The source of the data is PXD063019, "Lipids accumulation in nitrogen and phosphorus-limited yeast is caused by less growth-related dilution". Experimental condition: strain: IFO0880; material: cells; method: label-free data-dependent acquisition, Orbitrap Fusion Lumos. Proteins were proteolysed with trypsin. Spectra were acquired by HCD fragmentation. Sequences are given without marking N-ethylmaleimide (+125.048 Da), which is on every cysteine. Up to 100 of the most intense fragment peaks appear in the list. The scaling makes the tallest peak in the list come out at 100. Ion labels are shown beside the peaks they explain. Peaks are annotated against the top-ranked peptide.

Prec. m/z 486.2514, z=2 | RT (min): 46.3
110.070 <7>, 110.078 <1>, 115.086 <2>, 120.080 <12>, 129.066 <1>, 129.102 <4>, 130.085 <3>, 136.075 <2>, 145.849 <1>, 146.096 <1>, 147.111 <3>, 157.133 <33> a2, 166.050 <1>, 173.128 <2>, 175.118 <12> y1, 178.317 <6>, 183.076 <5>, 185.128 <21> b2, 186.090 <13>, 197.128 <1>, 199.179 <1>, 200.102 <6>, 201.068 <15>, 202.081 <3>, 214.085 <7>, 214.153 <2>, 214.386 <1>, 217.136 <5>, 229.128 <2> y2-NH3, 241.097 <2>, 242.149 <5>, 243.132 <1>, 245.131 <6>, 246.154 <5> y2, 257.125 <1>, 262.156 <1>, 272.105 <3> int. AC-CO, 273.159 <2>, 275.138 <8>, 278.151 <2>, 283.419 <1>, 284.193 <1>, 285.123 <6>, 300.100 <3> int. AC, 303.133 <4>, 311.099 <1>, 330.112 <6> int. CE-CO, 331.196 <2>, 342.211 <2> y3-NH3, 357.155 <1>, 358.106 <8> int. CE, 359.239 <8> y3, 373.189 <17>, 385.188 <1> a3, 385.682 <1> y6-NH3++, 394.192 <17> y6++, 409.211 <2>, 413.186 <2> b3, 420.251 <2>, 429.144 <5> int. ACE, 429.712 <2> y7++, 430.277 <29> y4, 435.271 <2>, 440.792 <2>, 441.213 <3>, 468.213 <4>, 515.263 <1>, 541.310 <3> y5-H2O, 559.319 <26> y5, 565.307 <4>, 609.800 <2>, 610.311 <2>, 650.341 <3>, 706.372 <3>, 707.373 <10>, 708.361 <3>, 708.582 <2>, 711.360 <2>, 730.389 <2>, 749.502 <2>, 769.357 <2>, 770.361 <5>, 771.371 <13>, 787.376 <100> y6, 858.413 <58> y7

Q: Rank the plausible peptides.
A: LACEALAR, probability 0.99

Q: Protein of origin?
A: RHTO0S06e01002g1_1 (RHTO0S_06e01002g, A0A061B2W1, Rhodotorula toruloides), residues 124 to 131 (not unique: other genes encoding it, 3).

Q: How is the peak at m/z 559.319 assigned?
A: At m/z 559.319: y5, corresponding to the last 5 residues (EALAR), charge 1+.

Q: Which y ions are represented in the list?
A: y1, y2, y3, y4, y5, y6 and y7.

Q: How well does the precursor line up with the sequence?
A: Theoretical m/z = 486.2526, thus error = -2.4 ppm.